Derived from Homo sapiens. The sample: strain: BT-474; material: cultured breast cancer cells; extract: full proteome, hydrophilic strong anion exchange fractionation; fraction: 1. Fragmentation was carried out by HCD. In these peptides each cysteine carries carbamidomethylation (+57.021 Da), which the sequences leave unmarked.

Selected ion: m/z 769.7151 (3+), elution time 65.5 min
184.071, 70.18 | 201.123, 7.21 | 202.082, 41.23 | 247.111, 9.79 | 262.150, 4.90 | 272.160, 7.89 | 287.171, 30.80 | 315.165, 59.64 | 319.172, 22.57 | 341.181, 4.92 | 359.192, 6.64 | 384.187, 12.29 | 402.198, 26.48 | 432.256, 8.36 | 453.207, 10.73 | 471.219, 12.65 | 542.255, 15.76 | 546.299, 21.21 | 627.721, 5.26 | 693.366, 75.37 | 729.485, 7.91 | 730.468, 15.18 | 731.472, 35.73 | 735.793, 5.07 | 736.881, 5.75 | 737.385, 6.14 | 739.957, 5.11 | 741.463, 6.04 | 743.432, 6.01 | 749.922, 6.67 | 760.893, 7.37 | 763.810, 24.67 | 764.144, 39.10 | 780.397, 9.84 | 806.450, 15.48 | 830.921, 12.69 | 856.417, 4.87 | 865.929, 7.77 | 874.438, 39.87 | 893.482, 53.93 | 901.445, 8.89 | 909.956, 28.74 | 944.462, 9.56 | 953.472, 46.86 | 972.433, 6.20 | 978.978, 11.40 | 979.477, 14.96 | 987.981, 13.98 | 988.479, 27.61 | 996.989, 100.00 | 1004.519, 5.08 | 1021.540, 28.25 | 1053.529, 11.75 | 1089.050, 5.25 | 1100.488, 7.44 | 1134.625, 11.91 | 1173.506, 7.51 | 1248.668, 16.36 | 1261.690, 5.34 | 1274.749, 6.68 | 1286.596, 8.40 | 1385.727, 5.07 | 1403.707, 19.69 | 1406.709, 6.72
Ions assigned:
  184.071 b(2)-18
  201.123 internal LS
  202.082 b(2)
  262.150 y(2)
  272.160 internal ALS
  287.171 a(3)
  315.165 b(3)
  319.172 y(3)
  359.192 internal ALSS
  384.187 b(4)-18
  402.198 b(4)
  432.256 y(4)
  471.219 b(5)-18
  542.255 b(6)-18
  546.299 y(5)
  693.366 y(6)
  736.881 y(13)^2+
  737.385 y(13)^2+ isotope
  780.397 y(14)^2+
  806.450 y(7)
  830.921 y(15)^2+
  865.929 y(16)-17^2+
  874.438 y(16)^2+
  893.482 y(8)
  901.445 y(17)-17^2+
  909.956 y(17)^2+
  944.462 y(18)-18^2+
  953.472 y(18)^2+
  987.981 y(19)-18^2+
  988.479 y(19)-17^2+
  996.989 y(19)^2+
  1004.519 y(9)-17
  1021.540 y(9)
  1053.529 y(20)^2+
  1089.050 y(21)^2+
  1134.625 y(10)
  1173.506 b(12)
  1248.668 y(11)
  1286.596 b(13)
  1385.727 y(12)
Ranking:
* [+43.0058]-SALSSASTSSHNLQSIFNIGSR (confidence 99%)
Mods: carbamylation on the N-terminus | Molecular formula: C95H155N31O36 | Precursor mass error: -0.7 ppm | Bond coverage: 20 of 21 | Taxon: Homo sapiens | Precursor neutral mass: 2306.123 Da | Stretches of unproven order: S21-R22